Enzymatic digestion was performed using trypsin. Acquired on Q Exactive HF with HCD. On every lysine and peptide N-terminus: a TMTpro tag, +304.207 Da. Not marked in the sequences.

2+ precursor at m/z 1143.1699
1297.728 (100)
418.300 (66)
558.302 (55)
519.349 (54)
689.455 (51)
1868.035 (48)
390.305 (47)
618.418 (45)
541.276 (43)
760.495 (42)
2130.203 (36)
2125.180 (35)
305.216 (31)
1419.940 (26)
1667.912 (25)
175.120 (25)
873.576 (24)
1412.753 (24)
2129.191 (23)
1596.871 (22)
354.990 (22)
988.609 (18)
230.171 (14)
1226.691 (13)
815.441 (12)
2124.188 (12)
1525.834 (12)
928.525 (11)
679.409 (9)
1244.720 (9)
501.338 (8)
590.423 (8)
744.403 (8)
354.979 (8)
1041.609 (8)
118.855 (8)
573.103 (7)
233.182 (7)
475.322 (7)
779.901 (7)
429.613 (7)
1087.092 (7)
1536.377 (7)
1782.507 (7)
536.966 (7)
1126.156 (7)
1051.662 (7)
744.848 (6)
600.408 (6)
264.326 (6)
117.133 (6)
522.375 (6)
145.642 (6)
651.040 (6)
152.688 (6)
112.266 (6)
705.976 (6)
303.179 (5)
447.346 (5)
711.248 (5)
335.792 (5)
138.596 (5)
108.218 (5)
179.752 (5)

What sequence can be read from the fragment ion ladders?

With a charge of 2+, the precursor at m/z 1143.1699 amounts to 2284.325 Da as a neutral molecule.

Series: y; read from: C-terminus; start: water plus a proton (19.018):
y1 175.120: +156.102 = R
y2 303.179: +128.059 = Q
y 558.302: +255.123 = a gap of unknown composition
y 744.403: +186.101 = a mass that would fit S + V
y 815.441: +71.038 = A
y 928.525: +113.084 = L/I
y 1041.609: +113.084 = L/I
y 1226.691: +185.082 = a mass that would fit A + N, or G + Q
y 1297.728: +71.037 = A
y 1412.753: +115.025 = D
y 1525.834: +113.081 = L/I
y 1596.871: +71.037 = A
y 1667.912: +71.041 = A
y 1868.035: +200.123 = a mass that would fit L/I + S, or T + V
From the final y ion to the whole peptide (MH+): 417.30 = L/I with the terminal +304.21

Starting from a proton (1.007), the b series reads from the N-terminus:
b1 418.300: +417.293 = L/I with the terminal +304.21
b2 519.349: +101.049 = T
b3 618.418: +99.069 = V
b4 689.455: +71.037 = A
b5 760.495: +71.040 = A
b6 873.576: +113.081 = L/I
b7 988.609: +115.033 = D
b 1244.720: +256.111 = possibly Q + Q

Putting the steps together: LTVAALDA[185.082]LLA[186.101][255.123]QR. This is not a full sequence. Read L as L or I.

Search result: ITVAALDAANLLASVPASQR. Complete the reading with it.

185.082 = AN (calculated 185.080)
186.101 = SV (calculated 186.100)
255.123 = PAS (calculated 255.122)
The peptide's calculated mass is 2284.308 Da.

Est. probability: 0.99
Fragment annotation:
175.120	y1
303.179	y2
558.302	y5
744.403	y7
815.441	y8
928.525	y9
1041.609	y10
1226.691	y12
1297.728	y13
1412.753	y14
1525.834	y15
1596.871	y16
1667.912	y17
1868.035	y19
418.300	b1
519.349	b2
618.418	b3
689.455	b4
760.495	b5
873.576	b6
988.609	b7
1244.720	b10
541.276	y5-NH3
501.338	b2-H2O
600.408	b3-H2O
390.305	a1
590.423	a3
305.216	cleaved tag